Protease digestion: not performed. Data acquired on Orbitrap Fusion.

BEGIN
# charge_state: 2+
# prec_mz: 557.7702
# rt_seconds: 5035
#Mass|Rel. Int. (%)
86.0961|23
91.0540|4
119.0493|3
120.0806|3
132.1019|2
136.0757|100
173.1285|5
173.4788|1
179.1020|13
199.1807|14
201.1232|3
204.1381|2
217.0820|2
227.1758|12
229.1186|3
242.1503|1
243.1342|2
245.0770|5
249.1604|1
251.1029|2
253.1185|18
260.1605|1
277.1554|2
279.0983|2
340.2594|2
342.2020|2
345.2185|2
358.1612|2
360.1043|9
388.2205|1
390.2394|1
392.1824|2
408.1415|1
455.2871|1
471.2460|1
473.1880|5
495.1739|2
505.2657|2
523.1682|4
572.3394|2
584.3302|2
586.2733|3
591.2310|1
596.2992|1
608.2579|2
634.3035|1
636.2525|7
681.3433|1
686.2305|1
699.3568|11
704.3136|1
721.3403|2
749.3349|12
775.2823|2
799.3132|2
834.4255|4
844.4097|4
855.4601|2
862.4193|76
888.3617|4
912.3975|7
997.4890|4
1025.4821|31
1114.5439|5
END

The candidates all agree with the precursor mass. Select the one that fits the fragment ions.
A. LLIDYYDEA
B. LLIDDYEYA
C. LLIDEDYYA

C fits best.

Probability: 0.99
What each peak is: {"253.1185": "y2", "775.2823": "y6", "888.3617": "y7", "227.1758": "b2", "340.2594": "b3", "455.2871": "b4", "584.3302": "b5", "699.3568": "b6", "862.4193": "b7", "1025.4821": "b8", "681.3433": "b6-H2O", "844.4097": "b7-H2O", "199.1807": "a2", "834.4255": "a7", "997.4890": "a8", "201.1232": "internal ID-CO", "217.0820": "internal DE-CO", "229.1186": "internal ID", "245.0770": "internal DE", "251.1029": "internal DY-CO", "279.0983": "internal DY", "342.2020": "internal LID", "358.1612": "internal IDE", "360.1043": "internal DED", "408.1415": "internal EDY", "471.2460": "internal LIDE", "473.1880": "internal IDED", "523.1682": "internal DEDY", "86.0961": "imm L/I", "136.0757": "imm Y"}